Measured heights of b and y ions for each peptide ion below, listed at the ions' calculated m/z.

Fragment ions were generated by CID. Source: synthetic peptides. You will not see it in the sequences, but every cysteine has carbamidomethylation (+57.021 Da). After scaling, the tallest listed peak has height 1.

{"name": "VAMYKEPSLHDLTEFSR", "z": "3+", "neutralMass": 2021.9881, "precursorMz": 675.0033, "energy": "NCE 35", "data": [[205.1133, 0.002, "y3++"], [262.1510, 0.020, "y2"], [297.1594, 0.008, "b5++"], [302.1533, 0.079, "b3"], [320.1585, 0.003, "y5++"], [376.7005, 0.002, "y6++"], [409.2194, 0.144, "y3"], [410.2071, 0.033, "b7++"], [434.2140, 0.002, "y7++"], [465.2166, 0.076, "b4"], [502.7434, 0.555, "y8++"], [510.2652, 0.017, "b9++"], [538.2620, 0.147, "y4"], [559.2855, 0.085, "y9++"], [578.7946, 0.257, "b10++"], [593.3116, 0.110, "b5"], [602.8015, 0.039, "y10++"], [636.3081, 0.323, "b11++"], [639.3097, 0.367, "y5"], [651.3279, 1.000, "y11++"], [692.8501, 0.097, "b12++"], [715.8492, 0.130, "y12++"], [722.3542, 0.349, "b6"], [743.3740, 0.062, "b13++"], [752.3937, 0.382, "y6"], [779.8966, 0.754, "y13++"], [807.8953, 0.092, "b14++"], [819.4069, 0.007, "b7"], [861.4283, 0.801, "y14++"], [867.4207, 0.714, "y7"], [881.4294, 0.041, "b15++"], [906.4390, 0.040, "b8"], [924.9455, 0.039, "b16++"], [926.9485, 0.901, "y15++"], [962.4671, 0.146, "y16++"], [1004.4796, 0.109, "y8"], [1019.5230, 0.307, "b9"], [1117.5636, 0.013, "y9"], [1156.5819, 0.003, "b10"], [1204.5957, 0.004, "y10"], [1301.6484, 0.100, "y11"], [1430.6910, 0.016, "y12"]]}

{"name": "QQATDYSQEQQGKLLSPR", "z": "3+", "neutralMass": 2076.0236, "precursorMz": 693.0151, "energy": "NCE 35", "data": [[257.1244, 0.025, "b2"], [272.1717, 0.043, "y2"], [293.1896, 0.002, "y5++"], [328.1616, 0.010, "b3"], [357.2371, 0.017, "y6++"], [359.2037, 0.138, "y3"], [385.7478, 0.079, "y7++"], [429.2092, 0.013, "b4"], [449.7771, 0.065, "y8++"], [472.2878, 0.121, "y4"], [513.8063, 0.090, "y9++"], [544.2361, 0.021, "b5"], [578.3276, 0.152, "y10++"], [585.3719, 0.208, "y5"], [642.3569, 0.175, "y11++"], [685.8730, 0.441, "y12++"], [707.2995, 0.007, "b6"], [713.4669, 0.020, "y6"], [746.8368, 0.012, "b13++"], [767.4046, 1.000, "y13++"], [770.4883, 0.062, "y7"], [794.3315, 0.096, "b7"], [803.3788, 0.008, "b14++"], [824.9181, 0.745, "y14++"], [859.9208, 0.010, "b15++"], [875.4420, 0.521, "y15++"], [898.5469, 0.057, "y8"], [910.9605, 0.621, "y16++"], [922.3901, 0.005, "b8"], [951.9633, 0.012, "b17++"], [974.9898, 0.009, "y17++"], [1026.6055, 0.022, "y9"], [1051.4327, 0.006, "b9"], [1155.6481, 0.006, "y10"], [1179.4912, 0.002, "b10"], [1283.7067, 0.001, "y11"], [1307.5498, 0.001, "b11"], [1364.5713, 0.002, "b12"], [1370.7386, 0.001, "y12"], [1718.8344, 0.001, "b15"]]}

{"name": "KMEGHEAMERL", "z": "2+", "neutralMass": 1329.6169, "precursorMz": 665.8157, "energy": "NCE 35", "data": [[260.1427, 0.038, "b2"], [288.2030, 0.102, "y2"], [292.1365, 0.006, "b5++"], [310.1653, 0.009, "y5++"], [356.6578, 0.005, "b6++"], [389.1853, 0.119, "b3"], [392.1763, 0.010, "b7++"], [417.2456, 0.083, "y3"], [443.2160, 0.093, "y7++"], [446.2068, 0.042, "b4"], [457.6966, 0.015, "b8++"], [471.7267, 0.068, "y8++"], [522.2179, 0.020, "b9++"], [536.2480, 0.213, "y9++"], [548.2861, 0.129, "y4"], [583.2657, 0.180, "b5"], [600.2684, 0.522, "b10++"], [601.7682, 1.000, "y10++"], [619.3232, 0.432, "y5"], [712.3083, 0.137, "b6"], [748.3658, 0.346, "y6"], [783.3454, 0.089, "b7"], [885.4247, 0.209, "y7"], [914.3859, 0.055, "b8"], [942.4462, 0.528, "y8"], [1043.4285, 0.119, "b9"], [1071.4888, 0.463, "y9"], [1199.5295, 0.002, "b10"], [1202.5293, 0.234, "y10"]]}

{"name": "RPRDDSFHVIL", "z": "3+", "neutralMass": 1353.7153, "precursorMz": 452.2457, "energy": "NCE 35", "data": [[132.1019, 0.003, "y1"], [205.6348, 0.001, "b3++"], [241.1603, 0.001, "y4++"], [245.1860, 0.070, "y2"], [254.1611, 0.002, "b2"], [263.1483, 0.011, "b4++"], [320.6617, 0.035, "b5++"], [344.2544, 0.005, "y3"], [358.2105, 0.002, "y6++"], [364.1777, 0.002, "b6++"], [410.2623, 0.002, "b3"], [415.7240, 0.005, "y7++"], [437.7119, 0.017, "b7++"], [473.2375, 0.001, "y8++"], [481.3133, 0.002, "y4"], [506.2414, 0.496, "b8++"], [525.2892, 0.007, "b4"], [551.2880, 0.002, "y9++"], [555.7756, 1.000, "b9++"], [599.8144, 0.003, "y10++"], [612.3176, 0.093, "b10++"], [628.3817, 0.002, "y5"], [640.3162, 0.005, "b5"], [715.4138, 0.007, "y6"], [727.3482, 0.001, "b6"], [830.4407, 0.002, "y7"], [874.4166, 0.001, "b7"], [945.4677, 0.001, "y8"], [1011.4755, 0.001, "b8"], [1101.5687, 0.001, "y9"]]}

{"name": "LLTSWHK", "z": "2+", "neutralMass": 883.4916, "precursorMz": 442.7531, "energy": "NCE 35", "data": [[147.1128, 0.018, "y1"], [227.1754, 0.226, "b2"], [279.1452, 0.001, "y4++"], [284.1717, 0.018, "y2"], [328.2231, 0.041, "b3"], [329.6690, 0.102, "y5++"], [369.7003, 0.003, "b6++"], [386.2110, 0.093, "y6++"], [415.2551, 0.024, "b4"], [470.2510, 0.031, "y3"], [557.2831, 0.103, "y4"], [601.3344, 0.005, "b5"], [658.3307, 1.000, "y5"], [738.3933, 0.059, "b6"], [771.4148, 0.047, "y6"]]}

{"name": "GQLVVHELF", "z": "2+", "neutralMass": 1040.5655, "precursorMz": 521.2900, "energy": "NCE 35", "data": [[166.0863, 0.318, "y1"], [186.0873, 0.275, "b2"], [279.1703, 0.084, "y2"], [299.1714, 0.306, "b3"], [322.6738, 0.003, "y5++"], [372.2080, 0.012, "y6++"], [382.2085, 0.026, "b7++"], [398.2398, 0.215, "b4"], [408.2129, 0.194, "y3"], [428.7500, 0.094, "y7++"], [438.7505, 0.787, "b8++"], [492.7793, 0.074, "y8++"], [497.3082, 0.144, "b5"], [545.2719, 0.212, "y4"], [634.3671, 0.046, "b6"], [644.3402, 0.447, "y5"], [743.4086, 0.491, "y6"], [763.4097, 0.120, "b7"], [856.4927, 0.506, "y7"], [876.4938, 1.000, "b8"]]}

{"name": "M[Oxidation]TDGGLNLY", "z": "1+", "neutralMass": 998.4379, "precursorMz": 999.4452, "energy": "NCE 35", "data": [[295.1652, 0.001, "y2"], [364.1173, 0.007, "b3"], [409.2082, 0.007, "y3"], [421.1388, 0.007, "b4"], [478.1602, 0.016, "b5"], [522.2922, 0.013, "y4"], [579.3137, 0.012, "y5"], [591.2443, 0.096, "b6"], [636.3351, 0.050, "y6"], [705.2872, 0.183, "b7"], [751.3621, 0.042, "y7"], [818.3713, 1.000, "b8"], [852.4098, 0.010, "y8"]]}

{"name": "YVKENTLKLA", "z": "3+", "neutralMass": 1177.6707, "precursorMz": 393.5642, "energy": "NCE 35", "data": [[166.1206, 0.002, "y3++"], [196.1206, 0.002, "b3++"], [203.1390, 0.024, "y2"], [222.6627, 0.014, "y4++"], [260.6419, 0.009, "b4++"], [263.1390, 0.241, "b2"], [273.1865, 0.043, "y5++"], [317.6634, 0.028, "b5++"], [330.2080, 0.017, "y6++"], [331.2340, 0.143, "y3"], [368.1872, 0.122, "b6++"], [394.7292, 0.004, "y7++"], [424.7292, 0.015, "b7++"], [444.3181, 0.234, "y4"], [458.7767, 1.000, "y8++"], [488.7767, 0.028, "b8++"], [508.3109, 0.367, "y9++"], [520.2766, 0.014, "b4"], [545.3188, 0.150, "b9++"], [545.3657, 0.150, "y5"], [634.3195, 0.020, "b5"], [659.4086, 0.003, "y6"], [735.3672, 0.022, "b6"], [788.4512, 0.010, "y7"], [848.4512, 0.008, "b7"], [976.5462, 0.003, "b8"]]}

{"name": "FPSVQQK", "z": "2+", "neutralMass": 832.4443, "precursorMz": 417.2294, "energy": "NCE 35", "data": [[147.1128, 0.033, "y1"], [245.1284, 0.232, "b2"], [275.1714, 0.021, "y2"], [295.1689, 0.028, "y5++"], [332.1605, 0.033, "b3"], [343.6952, 1.000, "y6++"], [403.2299, 0.057, "y3"], [431.2289, 0.013, "b4"], [502.2984, 0.044, "y4"], [559.2875, 0.038, "b5"], [589.3304, 0.567, "y5"], [686.3832, 0.260, "y6"], [687.3461, 0.101, "b6"]]}

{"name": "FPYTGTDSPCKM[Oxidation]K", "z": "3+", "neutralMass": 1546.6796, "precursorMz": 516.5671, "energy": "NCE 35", "data": [[147.1128, 0.003, "y1"], [211.6252, 0.001, "y3++"], [245.1284, 0.064, "b2"], [291.6405, 0.004, "y4++"], [294.1482, 0.013, "y2"], [340.1669, 0.047, "y5++"], [383.6830, 0.634, "y6++"], [408.1918, 0.028, "b3"], [422.2432, 0.016, "y3"], [441.1964, 0.016, "y7++"], [509.2395, 0.010, "b4"], [520.2310, 0.045, "y9++"], [566.2609, 0.012, "b5"], [570.7548, 0.186, "y10++"], [582.2738, 0.024, "y4"], [627.7766, 0.012, "b11++"], [652.2865, 1.000, "y11++"], [667.3086, 0.009, "b6"], [679.3266, 0.049, "y5"], [700.8129, 0.317, "y12++"], [701.2943, 0.441, "b12++"], [766.3586, 0.029, "y6"], [782.3356, 0.196, "b7"], [869.3676, 0.010, "b8"], [881.3856, 0.006, "y7"], [982.4332, 0.002, "y8"], [1039.4547, 0.002, "y9"], [1126.4509, 0.002, "b10"], [1140.5023, 0.002, "y10"], [1254.5459, 0.004, "b11"]]}